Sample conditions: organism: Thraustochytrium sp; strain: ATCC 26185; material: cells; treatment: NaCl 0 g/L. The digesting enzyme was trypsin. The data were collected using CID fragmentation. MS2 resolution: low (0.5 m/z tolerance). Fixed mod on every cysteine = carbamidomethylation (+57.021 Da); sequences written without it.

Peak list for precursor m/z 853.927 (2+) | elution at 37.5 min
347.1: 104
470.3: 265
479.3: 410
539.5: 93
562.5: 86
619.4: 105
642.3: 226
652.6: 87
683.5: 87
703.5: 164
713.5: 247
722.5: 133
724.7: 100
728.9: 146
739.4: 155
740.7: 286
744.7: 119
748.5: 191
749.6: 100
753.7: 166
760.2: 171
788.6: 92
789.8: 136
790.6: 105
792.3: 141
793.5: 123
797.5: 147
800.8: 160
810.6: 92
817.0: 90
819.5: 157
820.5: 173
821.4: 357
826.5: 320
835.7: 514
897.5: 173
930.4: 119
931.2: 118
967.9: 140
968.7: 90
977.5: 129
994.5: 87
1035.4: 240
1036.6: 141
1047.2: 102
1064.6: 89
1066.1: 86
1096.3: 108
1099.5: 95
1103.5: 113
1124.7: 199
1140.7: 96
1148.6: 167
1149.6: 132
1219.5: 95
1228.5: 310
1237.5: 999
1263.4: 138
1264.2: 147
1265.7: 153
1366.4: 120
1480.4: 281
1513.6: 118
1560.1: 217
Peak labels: 479.3: y4; 642.3: y5; 713.5: y6; 826.5: y7; 897.5: y8; 1140.7: y11; 1237.5: y12; 619.4: y12++; 797.5: y15++; 470.3: b4; 739.4: b7; 810.6: b8; 994.5: b10; 1228.5: b12; 722.5: b7-NH3; 977.5: b10-NH3
Best candidate: IINEPTAAALAYGCDK [very strong, 99%]
Mods: only the fixed ones
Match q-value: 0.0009